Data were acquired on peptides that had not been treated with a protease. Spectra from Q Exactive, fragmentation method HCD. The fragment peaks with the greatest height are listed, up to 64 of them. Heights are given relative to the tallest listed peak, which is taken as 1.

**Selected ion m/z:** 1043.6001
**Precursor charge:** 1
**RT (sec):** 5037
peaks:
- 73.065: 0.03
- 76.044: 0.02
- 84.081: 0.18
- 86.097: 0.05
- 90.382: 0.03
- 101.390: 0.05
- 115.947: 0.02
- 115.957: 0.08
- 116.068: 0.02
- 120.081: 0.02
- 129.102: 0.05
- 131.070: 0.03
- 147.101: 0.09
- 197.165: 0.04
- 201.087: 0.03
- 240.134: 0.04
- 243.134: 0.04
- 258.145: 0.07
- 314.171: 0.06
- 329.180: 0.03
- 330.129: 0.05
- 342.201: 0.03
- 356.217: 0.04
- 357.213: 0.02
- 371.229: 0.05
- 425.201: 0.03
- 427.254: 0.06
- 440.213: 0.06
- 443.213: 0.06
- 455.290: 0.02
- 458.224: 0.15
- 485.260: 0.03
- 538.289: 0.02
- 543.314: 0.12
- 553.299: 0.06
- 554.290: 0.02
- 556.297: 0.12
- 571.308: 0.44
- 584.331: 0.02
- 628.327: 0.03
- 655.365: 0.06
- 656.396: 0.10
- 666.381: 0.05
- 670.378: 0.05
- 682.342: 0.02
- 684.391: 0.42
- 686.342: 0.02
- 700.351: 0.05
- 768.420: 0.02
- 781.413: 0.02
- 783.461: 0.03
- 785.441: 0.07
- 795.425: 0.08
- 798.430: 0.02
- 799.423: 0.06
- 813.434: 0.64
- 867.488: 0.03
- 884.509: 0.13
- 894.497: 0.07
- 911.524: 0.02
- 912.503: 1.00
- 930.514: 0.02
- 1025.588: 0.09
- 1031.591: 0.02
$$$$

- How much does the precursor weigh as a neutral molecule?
  1042.593 Da, the result of (m/z minus 1.00728) times 1.

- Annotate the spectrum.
  258.145 -> b2; 329.180 -> b3; 458.224 -> b4; 571.308 -> b5; 684.391 -> b6; 813.434 -> b7; 912.503 -> b8; 342.201 -> y3-H2O; 455.290 -> y4-H2O; 440.213 -> b4-H2O; 553.299 -> b5-H2O; 666.381 -> b6-H2O; 795.425 -> b7-H2O; 894.497 -> b8-H2O; 543.314 -> a5; 656.396 -> a6; 785.441 -> a7; 884.509 -> a8; 1025.588 -> p-H2O; 201.087 -> int EA; 243.134 -> int EI; 314.171 -> int AEI; 330.129 -> int EAE; 356.217 -> int EIL; 427.254 -> int AEIL; 443.213 -> int EAEI; 485.260 -> int EILE; 84.081 -> imm K-NH3; 86.097 -> imm L/I

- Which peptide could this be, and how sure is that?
  1. KEAEILEVL | 0.99

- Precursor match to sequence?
  Calculated m/z 1043.5983 implies an error of +1.7 ppm.

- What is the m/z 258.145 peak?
  m/z 258.145 corresponds to b2, i.e. the first 2 residues (KE), charge 1+.